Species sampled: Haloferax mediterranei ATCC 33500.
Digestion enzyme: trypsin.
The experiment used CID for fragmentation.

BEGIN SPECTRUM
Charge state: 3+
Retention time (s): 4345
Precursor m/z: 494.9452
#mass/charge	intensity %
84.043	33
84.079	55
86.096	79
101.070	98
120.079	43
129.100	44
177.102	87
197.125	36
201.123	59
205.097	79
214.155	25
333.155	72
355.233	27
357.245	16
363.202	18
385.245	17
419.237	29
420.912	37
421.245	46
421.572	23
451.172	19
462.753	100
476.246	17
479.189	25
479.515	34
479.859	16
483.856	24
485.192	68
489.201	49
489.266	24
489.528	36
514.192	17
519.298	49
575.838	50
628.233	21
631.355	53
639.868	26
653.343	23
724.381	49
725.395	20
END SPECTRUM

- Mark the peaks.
  y7 (653.34), y8 +A (724.38), y9(2+) +I (419.24), y10(2+) +S (462.75), y11(2+) +L (519.30), y12(2+) +L (575.84), y13(2+) +Q (639.87), b2 +GF (205.10), b3 +Q (333.16), y13-NH3(2+) (631.36), a2 (177.10), precursor-NH3(3+) (489.27), internal LS (201.12), internal QLL (355.23), internal LSIA (385.25), Q-NH3 immonium (84.04), L/I immonium (86.10), Q immonium (101.07), F immonium (120.08)

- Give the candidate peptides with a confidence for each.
  GFQLLSIAGGHAGVR (99%)

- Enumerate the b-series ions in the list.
  b2 and b3.